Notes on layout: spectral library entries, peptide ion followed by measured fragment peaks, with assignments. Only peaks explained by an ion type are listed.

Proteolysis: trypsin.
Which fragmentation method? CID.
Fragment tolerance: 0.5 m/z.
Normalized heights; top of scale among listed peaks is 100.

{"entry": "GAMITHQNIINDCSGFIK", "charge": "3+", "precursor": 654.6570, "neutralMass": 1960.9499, "mz_values": [427.29, 442.18, 483.56, 498.76, 540.25, 597.33, 611.19, 612.75, 637.21, 638.02, 769.27, 770.26, 795.38, 852.10, 883.29, 884.29, 908.47, 917.62, 966.37, 967.34, 996.32, 997.39, 1079.46], "intensity_values": [10, 15, 74, 38, 100, 24, 62, 10, 13, 5, 22, 8, 20, 20, 97, 49, 12, 10, 41, 18, 54, 26, 9], "ann": ["b8++", "y8++", "b9++", "y9++", "b10++", "b11++", "b6", "y11++", "y6-NH3", "y6-NH3 iso1", "y7", "y7 iso1", "y14++", "y15++ or b16++", "y8", "y8 iso1", "b17++ or y16-H2O++", "y16++", "b9", "b9 iso1", "y9", "y9 iso1", "b10"]}
Chance of being right: 99%

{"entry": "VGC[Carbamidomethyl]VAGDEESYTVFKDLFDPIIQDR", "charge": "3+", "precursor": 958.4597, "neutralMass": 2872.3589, "mz_values": [741.28, 742.32, 754.05, 856.30, 935.79, 979.36, 1003.33, 1004.21, 1067.20, 1165.62, 1193.86, 1229.69, 1279.29], "intensity_values": [25, 10, 7, 9, 9, 10, 14, 8, 29, 10, 59, 100, 39], "ann": ["y6", "y6 iso1", "y12++", "y7", "y15++ or b17++", "y16++", "y8", "y8 iso1", "b19++", "y19++", "y20++", "y21++", "y22++"]}
Chance of being right: 99%